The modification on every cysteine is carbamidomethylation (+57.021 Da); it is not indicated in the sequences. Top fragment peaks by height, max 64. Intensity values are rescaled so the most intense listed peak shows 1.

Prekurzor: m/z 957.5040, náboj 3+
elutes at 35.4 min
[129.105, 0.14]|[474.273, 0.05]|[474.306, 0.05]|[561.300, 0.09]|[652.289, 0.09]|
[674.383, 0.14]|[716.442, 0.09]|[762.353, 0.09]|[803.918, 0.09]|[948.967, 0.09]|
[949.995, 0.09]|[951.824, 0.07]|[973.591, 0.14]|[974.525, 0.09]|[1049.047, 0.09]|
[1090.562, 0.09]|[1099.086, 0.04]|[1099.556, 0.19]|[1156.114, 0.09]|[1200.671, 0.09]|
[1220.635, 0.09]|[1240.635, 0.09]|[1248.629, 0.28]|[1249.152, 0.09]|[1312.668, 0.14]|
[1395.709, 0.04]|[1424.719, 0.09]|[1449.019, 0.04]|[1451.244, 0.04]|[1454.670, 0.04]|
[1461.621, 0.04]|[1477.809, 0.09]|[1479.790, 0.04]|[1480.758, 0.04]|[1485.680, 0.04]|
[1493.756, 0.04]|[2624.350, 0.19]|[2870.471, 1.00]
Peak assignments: 474.306 y4, 1200.671 y10, 948.967 y15^2+, 1248.629 y21^2+, 2624.350 y22, 1312.668 y22^2+, 561.300 b5, 674.383 b6, 974.525 b9, 1240.635 b21-18^2+, 951.824 parent-17^3+, 2870.471 parent
Assignment: FVKGELTAQQYEEFINKEIETVVR
Confidence in the match: 90%
Molecular formula: C130H204N32O41; Calculated monoisotopic mass: 2869.4862 Da; Mass error: +1.4 ppm; Matched intensity: 53%; Backbone bonds with an ion: 7 of 23; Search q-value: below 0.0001; Precursor neutral mass: 2869.490 Da

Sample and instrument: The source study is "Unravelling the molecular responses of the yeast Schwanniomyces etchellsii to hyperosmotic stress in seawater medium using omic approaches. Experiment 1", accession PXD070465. Sample details: organism: Schwanniomyces etchellsii; strain: CECT 11406; material: yeast cells. Enzyme: trypsin. Measured on TripleTOF 6600+.